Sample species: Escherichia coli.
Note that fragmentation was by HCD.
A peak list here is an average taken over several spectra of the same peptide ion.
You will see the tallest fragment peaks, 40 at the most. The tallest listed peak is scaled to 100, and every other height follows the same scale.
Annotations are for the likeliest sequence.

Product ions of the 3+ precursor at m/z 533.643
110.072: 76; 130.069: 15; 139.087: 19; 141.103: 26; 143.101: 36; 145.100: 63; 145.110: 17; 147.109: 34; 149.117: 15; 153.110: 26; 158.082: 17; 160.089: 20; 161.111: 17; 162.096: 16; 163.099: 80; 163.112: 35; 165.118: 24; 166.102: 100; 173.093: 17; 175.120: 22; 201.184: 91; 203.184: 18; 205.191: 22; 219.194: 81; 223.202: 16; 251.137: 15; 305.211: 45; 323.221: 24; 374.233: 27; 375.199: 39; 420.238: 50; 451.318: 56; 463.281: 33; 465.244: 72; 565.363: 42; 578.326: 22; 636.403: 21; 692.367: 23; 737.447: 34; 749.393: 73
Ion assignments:
y1	451.318
y2	565.363
y3	636.403
y4	737.447
b1	465.244
b2	578.326
b3	692.367
b4	749.393
cleaved tag	305.211
Leading candidate: [iTRAQ8plex]-C[Carbamidomethyl]INGITANK[iTRAQ8plex]
Certainty: very strong, 99%
PTMs: an iTRAQ 8-plex tag on the N-terminus, carbamidomethylation on C1 and an iTRAQ 8-plex tag on K9; Chemical formula: C54[13C]14H119N19[15N]2O20S; Theoretical neutral mass: 1597.9071 Da; Taxon: Escherichia coli